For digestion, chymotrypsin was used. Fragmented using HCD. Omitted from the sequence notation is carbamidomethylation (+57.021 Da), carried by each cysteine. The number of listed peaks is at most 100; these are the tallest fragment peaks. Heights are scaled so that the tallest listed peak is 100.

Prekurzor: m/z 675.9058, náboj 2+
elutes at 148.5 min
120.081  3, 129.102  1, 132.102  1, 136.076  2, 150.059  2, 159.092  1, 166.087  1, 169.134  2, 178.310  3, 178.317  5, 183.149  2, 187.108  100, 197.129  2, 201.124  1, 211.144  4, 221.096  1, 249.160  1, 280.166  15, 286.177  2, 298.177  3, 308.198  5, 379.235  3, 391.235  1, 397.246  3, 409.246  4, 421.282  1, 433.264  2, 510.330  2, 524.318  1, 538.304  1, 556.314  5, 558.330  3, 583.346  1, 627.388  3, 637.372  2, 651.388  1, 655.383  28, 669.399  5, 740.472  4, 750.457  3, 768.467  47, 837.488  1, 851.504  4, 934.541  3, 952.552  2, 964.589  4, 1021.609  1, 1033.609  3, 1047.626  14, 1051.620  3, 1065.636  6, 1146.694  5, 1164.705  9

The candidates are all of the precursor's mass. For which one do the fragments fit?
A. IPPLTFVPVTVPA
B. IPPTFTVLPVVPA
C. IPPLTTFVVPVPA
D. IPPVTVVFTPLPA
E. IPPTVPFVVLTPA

Option: A; peptide: IPPLTFVPVTVPA. Matched b and y ions: 11 for A, 8 for B, 7 for C, 6 for D and 6 for E.

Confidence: confident
Peak annotations: 187.108 = y(2), 768.467 = b(7), 655.383 = internal-PPLTFV, 280.166 = internal-PVT-H2O, 1047.626 = b(10)-H2O, 1164.705 = b(11), 1065.636 = b(10), 556.314 = internal-PPLTF, 1146.694 = b(11)-H2O, 669.399 = b(6), 308.198 = b(3), 409.246 = internal-PPLT, 964.589 = b(9), 211.144 = b(2), 740.472 = a(7), 397.246 = internal-VPVT, 750.457 = b(7)-H2O, 298.177 = internal-PVT, 120.081 = imm F, 558.330 = internal-PLTFV, 286.177 = y(3), 183.149 = a(2), 197.129 = internal-VP, 169.134 = internal-VP-CO, 421.282 = b(4), 651.388 = b(6)-H2O, 201.124 = internal-VT, 583.346 = y(6)